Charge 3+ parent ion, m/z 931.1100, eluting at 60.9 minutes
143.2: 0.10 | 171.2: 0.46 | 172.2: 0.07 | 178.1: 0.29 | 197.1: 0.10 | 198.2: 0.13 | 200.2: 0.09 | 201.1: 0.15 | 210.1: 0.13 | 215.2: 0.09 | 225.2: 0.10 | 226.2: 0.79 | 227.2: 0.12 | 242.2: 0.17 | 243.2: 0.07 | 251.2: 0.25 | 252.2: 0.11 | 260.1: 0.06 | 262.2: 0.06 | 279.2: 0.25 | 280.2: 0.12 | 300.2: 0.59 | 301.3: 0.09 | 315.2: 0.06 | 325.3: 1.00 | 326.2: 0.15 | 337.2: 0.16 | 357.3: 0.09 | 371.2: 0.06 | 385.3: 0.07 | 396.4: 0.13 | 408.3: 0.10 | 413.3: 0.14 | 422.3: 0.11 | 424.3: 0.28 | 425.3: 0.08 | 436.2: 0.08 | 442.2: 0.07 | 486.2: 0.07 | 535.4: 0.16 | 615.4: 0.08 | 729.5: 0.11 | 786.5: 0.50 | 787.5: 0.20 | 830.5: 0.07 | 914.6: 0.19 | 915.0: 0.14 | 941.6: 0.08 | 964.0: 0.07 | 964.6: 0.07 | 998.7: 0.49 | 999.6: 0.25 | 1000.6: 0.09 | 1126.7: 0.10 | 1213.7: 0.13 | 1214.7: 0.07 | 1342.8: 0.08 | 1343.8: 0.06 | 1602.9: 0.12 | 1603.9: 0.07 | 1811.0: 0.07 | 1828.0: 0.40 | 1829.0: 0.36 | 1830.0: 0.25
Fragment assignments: 300.2 (b3); 786.5 (y6); 998.7 (y8); 171.2 (b2); 1828.0 (y15); 1829.0 (y15 isotope); 999.6 (y8 isotope); 787.5 (y6 isotope); 914.6 (y15^2); 535.4 (y4); 413.3 (b4); 1213.7 (y10); 1602.9 (y13); 729.5 (y5); 422.3 (y3); 1126.7 (y9); 143.2 (a2); 1342.8 (y11); 964.0 (y16^2); 385.3 (a4); 1603.9 (y13 isotope); 1214.7 (y10 isotope); 964.6 (b9); 1811.0 (y15-17); 1343.8 (y11 isotope); 262.2 (y2)
Peptide matches: {"VAELQPQVVPQMEESQPDGH[+57.0215]LC[+57.0215]SR": "85%"}
Mods: carbamidomethylation on H20 and carbamidomethylation on C22 | Formula: C116H187N35O41S2 | Calculated mass: 2790.3065 Da | Precursor error: +0.6 ppm | Intensity explained: 45% | Backbone bonds with an ion: 15 of 23 | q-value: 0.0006 | Observed mass: 2790.308 Da | Residues whose order the peaks leave open: V1-A2, Q5-V8, P10-Q11, M12-E13, P17-D18, S23-R24

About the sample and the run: The sample was digested using trypsin. Fragmentation = HCD. Fragments were measured at unit resolution, so match them within 0.5 m/z.